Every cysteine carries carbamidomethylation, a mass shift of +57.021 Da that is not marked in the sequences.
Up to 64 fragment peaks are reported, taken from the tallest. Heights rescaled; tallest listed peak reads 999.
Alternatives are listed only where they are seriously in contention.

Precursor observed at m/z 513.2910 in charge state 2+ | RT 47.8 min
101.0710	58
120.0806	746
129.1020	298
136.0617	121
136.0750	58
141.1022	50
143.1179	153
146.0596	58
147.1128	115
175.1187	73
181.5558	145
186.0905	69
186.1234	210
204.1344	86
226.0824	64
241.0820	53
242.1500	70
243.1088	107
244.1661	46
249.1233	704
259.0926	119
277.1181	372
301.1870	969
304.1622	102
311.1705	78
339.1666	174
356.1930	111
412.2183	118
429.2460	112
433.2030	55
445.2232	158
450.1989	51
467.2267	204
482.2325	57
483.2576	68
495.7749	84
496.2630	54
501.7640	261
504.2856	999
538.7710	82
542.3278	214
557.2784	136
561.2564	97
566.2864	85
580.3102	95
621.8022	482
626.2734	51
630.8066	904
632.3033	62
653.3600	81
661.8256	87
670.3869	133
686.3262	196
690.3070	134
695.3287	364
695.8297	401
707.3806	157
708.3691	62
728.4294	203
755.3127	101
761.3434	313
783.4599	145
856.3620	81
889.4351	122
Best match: QNLQLQPGK
Assignment confidence: near certain, 99%
Other candidates: nothing close
Monoisotopic mass: 1024.5665 Da
Explained intensity: 36%
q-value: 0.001
Source protein: Sterol carrier protein 2 (Scp2, P32020)
Precursor neutral mass: 1024.567 Da
Specificity: one end was not made by the enzyme
Order taken from the database: Q1-N2
Fragment annotation: [(504.2856, "precursor-18^2"), (301.1870, "y3"), (129.1020, "y1-18"), (542.3278, "y5"), (186.1234, "y2-18"), (467.2267, "b4-17"), (339.1666, "b3-17"), (707.3806, "b6-18"), (670.3869, "y6"), (412.2183, "y4-17"), (147.1128, "y1"), (429.2460, "y4"), (356.1930, "b3"), (243.1088, "b2"), (580.3102, "b5-17"), (204.1344, "y2"), (653.3600, "y6-17"), (226.0824, "b2-17"), (708.3691, "b6-17"), (101.0710, "a1")]

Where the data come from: In terms of species, the sample is from Mus musculus. Protein digestion was performed with trypsin. Peptides were fragmented with HCD and the spectra were recorded on LTQ Orbitrap Elite.